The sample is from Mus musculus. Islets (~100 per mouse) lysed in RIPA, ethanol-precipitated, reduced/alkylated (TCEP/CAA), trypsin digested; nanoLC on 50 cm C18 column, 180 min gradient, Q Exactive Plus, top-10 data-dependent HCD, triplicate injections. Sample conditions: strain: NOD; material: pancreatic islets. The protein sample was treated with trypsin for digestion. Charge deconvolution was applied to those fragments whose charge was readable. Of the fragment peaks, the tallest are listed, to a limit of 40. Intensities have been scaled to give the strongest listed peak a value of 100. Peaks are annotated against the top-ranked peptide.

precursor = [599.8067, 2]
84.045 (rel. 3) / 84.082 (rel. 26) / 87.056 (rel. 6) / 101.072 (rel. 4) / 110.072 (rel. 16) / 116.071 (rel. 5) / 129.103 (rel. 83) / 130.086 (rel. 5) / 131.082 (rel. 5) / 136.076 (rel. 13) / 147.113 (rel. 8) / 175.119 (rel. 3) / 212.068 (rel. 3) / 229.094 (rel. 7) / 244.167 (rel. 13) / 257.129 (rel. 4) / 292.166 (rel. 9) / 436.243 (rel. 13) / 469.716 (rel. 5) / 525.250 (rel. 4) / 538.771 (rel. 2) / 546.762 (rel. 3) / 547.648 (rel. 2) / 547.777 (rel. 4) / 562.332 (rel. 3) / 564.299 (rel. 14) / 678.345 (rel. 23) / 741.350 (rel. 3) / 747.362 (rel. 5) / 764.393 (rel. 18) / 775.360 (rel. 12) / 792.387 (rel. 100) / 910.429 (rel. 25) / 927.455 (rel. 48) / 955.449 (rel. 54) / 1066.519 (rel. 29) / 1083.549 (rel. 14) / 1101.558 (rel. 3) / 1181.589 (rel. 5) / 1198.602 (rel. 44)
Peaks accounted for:
y1 +K 147.113
y2 +P 244.167
b6 792.387
b7 +Y 955.449
y1-H2O 129.103
y1-NH3 130.086
b6-NH3 775.360
b7-NH3++ 469.716
a7 927.455
p 1198.602
E-H2O immonium 84.045
K-NH3 immonium 84.082
Y immonium 136.076
Candidate: KC(cam)REAFYPK
How sure: fairly high
Mods: carbamidomethylation on C2
Explained intensity: 64%
Cleavages seen: 3 of 8
Protein match: Zinc finger protein 810 (Zfp810, Q99K45)